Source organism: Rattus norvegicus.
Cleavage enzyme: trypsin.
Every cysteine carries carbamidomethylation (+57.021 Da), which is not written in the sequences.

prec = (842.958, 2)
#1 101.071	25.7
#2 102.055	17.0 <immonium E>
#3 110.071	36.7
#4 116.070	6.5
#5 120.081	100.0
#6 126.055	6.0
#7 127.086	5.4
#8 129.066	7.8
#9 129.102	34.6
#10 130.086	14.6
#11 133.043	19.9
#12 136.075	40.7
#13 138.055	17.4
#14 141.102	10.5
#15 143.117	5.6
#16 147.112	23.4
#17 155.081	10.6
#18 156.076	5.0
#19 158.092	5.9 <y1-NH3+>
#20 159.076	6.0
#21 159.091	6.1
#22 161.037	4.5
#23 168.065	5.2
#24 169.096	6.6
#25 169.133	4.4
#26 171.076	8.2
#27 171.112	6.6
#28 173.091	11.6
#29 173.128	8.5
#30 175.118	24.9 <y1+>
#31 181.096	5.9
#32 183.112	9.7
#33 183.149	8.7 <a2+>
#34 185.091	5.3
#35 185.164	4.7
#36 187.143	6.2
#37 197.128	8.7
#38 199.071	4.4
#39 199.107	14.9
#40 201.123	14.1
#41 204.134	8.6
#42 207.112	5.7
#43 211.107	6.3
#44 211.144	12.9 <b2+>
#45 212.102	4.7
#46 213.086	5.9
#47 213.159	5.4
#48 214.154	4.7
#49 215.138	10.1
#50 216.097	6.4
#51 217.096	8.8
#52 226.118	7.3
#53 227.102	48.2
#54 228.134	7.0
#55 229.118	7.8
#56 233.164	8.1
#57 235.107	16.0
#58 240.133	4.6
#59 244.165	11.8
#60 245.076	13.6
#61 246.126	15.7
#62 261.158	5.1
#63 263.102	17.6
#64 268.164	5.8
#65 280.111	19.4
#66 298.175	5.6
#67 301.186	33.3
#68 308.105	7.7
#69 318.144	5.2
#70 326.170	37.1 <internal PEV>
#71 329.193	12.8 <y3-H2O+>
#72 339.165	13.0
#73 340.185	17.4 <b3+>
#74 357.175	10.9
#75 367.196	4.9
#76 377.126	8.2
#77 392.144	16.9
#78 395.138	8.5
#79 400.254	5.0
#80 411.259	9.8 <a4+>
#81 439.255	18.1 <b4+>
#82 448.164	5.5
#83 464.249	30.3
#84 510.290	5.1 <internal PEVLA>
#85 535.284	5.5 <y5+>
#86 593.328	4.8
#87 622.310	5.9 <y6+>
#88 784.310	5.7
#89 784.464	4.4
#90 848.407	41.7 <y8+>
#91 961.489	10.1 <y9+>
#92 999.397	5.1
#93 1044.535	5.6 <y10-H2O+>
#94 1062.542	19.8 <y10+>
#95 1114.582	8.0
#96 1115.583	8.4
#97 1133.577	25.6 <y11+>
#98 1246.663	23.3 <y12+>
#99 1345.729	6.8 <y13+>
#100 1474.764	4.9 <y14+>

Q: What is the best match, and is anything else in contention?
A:
#1 IPEVLATLPESTSTAR (near certain, 99%)

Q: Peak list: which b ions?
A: b2, b3 and b4.

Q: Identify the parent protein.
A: Hepatocyte growth factor activator serine protease (Hgfac, F7ELL4), residues 412 to 427.

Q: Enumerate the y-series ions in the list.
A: y1, y5, y6, y8, y9, y10, y11, y12, y13 and y14.